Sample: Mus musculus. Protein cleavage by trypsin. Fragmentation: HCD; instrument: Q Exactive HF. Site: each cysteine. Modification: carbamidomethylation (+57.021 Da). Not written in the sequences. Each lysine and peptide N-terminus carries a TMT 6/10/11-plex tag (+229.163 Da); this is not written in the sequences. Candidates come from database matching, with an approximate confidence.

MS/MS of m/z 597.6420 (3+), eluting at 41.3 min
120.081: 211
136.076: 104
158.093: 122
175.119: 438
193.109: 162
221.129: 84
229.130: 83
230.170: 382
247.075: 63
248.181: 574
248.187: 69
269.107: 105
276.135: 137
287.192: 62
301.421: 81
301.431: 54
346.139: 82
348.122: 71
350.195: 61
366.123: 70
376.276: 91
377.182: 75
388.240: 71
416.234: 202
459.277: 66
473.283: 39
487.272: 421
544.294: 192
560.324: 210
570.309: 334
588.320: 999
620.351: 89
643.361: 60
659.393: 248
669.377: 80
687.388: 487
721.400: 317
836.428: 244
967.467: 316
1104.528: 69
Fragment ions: [(588.320, "b4"), (687.388, "b5"), (175.119, "y1"), (487.272, "b3"), (230.170, "whole tag"), (570.309, "b4-H2O"), (721.400, "y6"), (967.467, "y8"), (659.393, "a5"), (836.428, "y7"), (120.081, "imm F"), (560.324, "a4"), (416.234, "b2"), (276.135, "FQ internal"), (158.093, "y1-NH3"), (269.107, "HM internal"), (620.351, "y5"), (229.130, "y2-NH3"), (669.377, "b5-H2O"), (377.182, "TFQ internal"), (348.122, "MDT internal"), (388.240, "a2"), (1104.528, "y9"), (459.277, "a3"), (247.075, "MD internal"), (287.192, "b1"), (473.283, "y4")]
Interpretation: GEATVHMDTFQVAR (high)
Elemental formula: C74[13C]4H124N21[15N]O24S
Calculated mass: 1789.8984 Da
Precursor mass error: +3.2 ppm
Bonds covered: 11 of 13
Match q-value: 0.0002
Precursor neutral mass: 1789.904 Da